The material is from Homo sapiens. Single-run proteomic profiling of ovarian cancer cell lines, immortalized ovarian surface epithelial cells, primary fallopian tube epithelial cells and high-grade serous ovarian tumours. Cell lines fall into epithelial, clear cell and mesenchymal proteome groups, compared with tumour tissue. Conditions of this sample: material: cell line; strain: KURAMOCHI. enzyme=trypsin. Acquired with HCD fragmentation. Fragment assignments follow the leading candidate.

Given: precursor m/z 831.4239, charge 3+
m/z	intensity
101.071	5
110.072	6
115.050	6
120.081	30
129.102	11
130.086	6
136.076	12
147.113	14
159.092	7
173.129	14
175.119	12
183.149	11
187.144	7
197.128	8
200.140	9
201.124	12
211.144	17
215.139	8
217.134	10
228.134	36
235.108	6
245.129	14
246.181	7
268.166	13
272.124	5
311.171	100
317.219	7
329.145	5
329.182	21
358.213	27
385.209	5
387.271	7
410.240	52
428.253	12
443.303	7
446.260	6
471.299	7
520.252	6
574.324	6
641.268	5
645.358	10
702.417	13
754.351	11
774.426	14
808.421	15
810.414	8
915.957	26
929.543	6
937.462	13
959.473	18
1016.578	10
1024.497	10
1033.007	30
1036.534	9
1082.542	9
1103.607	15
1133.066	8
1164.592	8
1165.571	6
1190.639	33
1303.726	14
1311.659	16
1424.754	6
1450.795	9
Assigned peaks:
147.113  y1 +K
246.181  y2 +V
317.219  y3 +A
446.260  y4 +E
574.324  y5 +Q
645.358  y6 +A
808.421  y7 +Y
937.462  y8 +E
1036.534  y9 +V
1164.592  y10 +Q
1311.659  y11 +F
1424.754  y12 +L
915.957  y16²⁺
959.473  y17²⁺ +S
1033.007  y18²⁺ +F
1082.542  y19²⁺ +V
1133.066  y20²⁺ +T
115.050  b1 +(carb)-A
228.134  b2 +I
329.182  b3 +T
428.253  b4 +V
129.102  y1-H2O
130.086  y1-NH3
1024.497  y18-NH3²⁺
311.171  b3-H2O
410.240  b4-H2O
200.140  a2
173.129  internal TV-CO
187.144  internal IT-CO
197.128  internal IT-H2O
201.124  internal TV
215.139  internal IT
235.108  internal FS
329.145  internal AQE
520.252  internal PDGHL
101.071  Imm-Q
110.072  Imm-H
120.081  Imm-F
136.076  Imm-Y
Top candidate: (carb)-AITVFSPDGHLFQVEYAQEAVK
Estimated probability: 99%
Modified residues: carbamylation on the N-terminus | Molecular formula: C114H170N28O35 | Calculated monoisotopic mass: 2491.2383 Da | Explained intensity: 67% | Stretches of unproven order: P7-H10